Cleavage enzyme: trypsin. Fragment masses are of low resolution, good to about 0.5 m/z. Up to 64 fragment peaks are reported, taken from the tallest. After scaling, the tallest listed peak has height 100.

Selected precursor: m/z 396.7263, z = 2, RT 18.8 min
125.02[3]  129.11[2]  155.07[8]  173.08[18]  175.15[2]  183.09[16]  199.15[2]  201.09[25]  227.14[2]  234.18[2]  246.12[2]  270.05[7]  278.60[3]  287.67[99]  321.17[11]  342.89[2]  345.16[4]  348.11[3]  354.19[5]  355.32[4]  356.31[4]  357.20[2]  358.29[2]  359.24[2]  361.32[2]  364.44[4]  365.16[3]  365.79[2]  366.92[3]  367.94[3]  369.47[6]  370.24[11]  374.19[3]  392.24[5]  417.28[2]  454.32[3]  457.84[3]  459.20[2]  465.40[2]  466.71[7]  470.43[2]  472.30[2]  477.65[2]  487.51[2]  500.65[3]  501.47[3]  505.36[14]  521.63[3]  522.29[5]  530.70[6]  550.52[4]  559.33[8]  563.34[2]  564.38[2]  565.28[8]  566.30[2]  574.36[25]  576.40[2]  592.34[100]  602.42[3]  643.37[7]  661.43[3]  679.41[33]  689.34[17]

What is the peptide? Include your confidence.
LSSLASSK
Assignment confidence: 99%

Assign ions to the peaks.
234.18  y2
321.17  y3
392.24  y4
505.36  y5
592.34  y6
679.41  y7
201.09  b2
472.30  b5
559.33  b6
129.11  y1-H2O
374.19  y4-H2O
574.36  y6-H2O
287.67  y6-H2O^2
661.43  y7-H2O
183.09  b2-H2O
454.32  b5-H2O
173.08  a2

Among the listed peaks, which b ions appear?
b2, b5 and b6.